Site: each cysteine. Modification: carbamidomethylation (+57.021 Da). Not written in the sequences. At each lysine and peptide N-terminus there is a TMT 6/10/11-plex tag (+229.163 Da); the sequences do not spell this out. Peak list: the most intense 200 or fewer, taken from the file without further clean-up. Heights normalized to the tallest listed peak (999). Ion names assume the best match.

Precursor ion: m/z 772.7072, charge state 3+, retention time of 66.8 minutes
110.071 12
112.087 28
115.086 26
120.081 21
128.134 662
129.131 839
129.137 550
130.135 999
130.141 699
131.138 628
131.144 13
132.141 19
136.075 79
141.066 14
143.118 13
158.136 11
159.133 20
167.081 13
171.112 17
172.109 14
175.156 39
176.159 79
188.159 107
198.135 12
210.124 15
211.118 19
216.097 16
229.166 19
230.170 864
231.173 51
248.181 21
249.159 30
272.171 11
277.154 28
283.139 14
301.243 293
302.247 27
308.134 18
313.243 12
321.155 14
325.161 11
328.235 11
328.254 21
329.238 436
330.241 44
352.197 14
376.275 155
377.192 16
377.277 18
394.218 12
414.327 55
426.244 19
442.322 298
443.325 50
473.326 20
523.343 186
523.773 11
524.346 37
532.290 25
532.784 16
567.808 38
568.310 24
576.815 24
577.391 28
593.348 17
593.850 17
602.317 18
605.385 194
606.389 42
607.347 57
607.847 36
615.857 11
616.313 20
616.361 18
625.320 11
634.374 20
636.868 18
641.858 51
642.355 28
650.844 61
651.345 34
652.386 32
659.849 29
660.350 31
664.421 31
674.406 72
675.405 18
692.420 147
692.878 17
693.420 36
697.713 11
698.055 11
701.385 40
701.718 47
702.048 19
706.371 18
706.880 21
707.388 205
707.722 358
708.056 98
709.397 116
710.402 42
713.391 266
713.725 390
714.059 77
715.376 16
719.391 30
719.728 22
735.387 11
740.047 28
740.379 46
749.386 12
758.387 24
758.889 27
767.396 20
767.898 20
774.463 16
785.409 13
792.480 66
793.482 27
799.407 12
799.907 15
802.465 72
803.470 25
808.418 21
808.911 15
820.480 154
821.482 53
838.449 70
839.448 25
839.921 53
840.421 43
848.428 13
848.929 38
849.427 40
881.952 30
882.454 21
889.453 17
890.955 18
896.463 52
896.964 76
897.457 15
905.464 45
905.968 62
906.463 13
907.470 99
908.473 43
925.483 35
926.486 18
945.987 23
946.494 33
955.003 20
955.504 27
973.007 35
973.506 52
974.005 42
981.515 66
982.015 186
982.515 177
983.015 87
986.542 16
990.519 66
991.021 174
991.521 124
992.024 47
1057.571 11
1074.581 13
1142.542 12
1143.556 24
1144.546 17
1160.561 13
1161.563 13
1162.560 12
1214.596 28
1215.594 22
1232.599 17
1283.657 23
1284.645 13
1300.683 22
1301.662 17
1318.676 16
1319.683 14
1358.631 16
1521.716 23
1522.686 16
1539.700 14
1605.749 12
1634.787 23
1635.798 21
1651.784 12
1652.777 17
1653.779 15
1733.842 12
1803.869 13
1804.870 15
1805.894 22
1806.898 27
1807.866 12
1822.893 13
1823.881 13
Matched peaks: y(1)+ (376.275), y(2)+ (523.343), y(3)+ (652.386), y(5)+ (838.449), b(1)+ (329.238), b(2)+ (442.322), b(3)+ (605.385), b(4)+ (692.420), b(5)+ (820.480), y(3)-H2O+ (634.374), y(6)-H3PO4+ (907.470), y(7)-H3PO4++ (532.290), y(8)-H3PO4++ (567.808), b(4)-H2O+ (674.406), b(5)-H2O+ (802.465), b(7)-H3PO4+ (986.542), b(9)-H3PO4++ (607.347), a(1)+ (301.243), a(2)+ (414.327), a(3)+ (577.391), a(4)+ (664.421), a(5)+ (792.480), precursor-H3PO4+++ (740.047), imm. R-NH3 (112.087), imm. F (120.081), imm. Y (136.075), whole tag (230.170), reporter ion (128.134), reporter ion (129.131), reporter ion (129.137), reporter ion (130.135), reporter ion (130.141), reporter ion (131.138), reporter ion (131.144), reporter ion iso1 (132.141), whole tag iso1 (231.173), a(1)+ iso1 (302.247), b(1)+ iso1 (330.241), y(1)+ iso1 (377.277), b(2)+ iso1 (443.325), y(2)+ iso1 (524.346), y(8)-H3PO4++ iso1 (568.310), b(3)+ iso1 (606.389), b(9)-H3PO4++ iso1 (607.847), b(4)-H2O+ iso1 (675.405), b(4)+ iso1 (693.420), precursor-H3PO4+++ iso1 (740.379), a(5)+ iso1 (793.482), b(5)-H2O+ iso1 (803.470), b(5)+ iso1 (821.482), y(5)+ iso1 (839.448), y(6)-H3PO4+ iso1 (908.473)
What it could be:
  VIYSQPS[Phospho]ARS[Phospho]EGEFK | probable
  VIYS[Phospho]QPSARS[Phospho]EGEFK | outside chance
Too few site-determining ions to place the modification firmly.
Formula: C91[13C]8H158N22[15N]2O35P2
Monoisotopic mass: 2315.1006 Da
Measured neutral mass: 2315.100 Da
Order taken from the database: P6-S10, E11-G12

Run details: This one is from Homo sapiens. Experimental condition: material: biliary tract cancer cells; strain: KKU-213; time: 30 min; extract: Fe(III)-IMAC phosphopeptide enrichment. The sample was digested using trypsin. The instrument used was Q Exactive.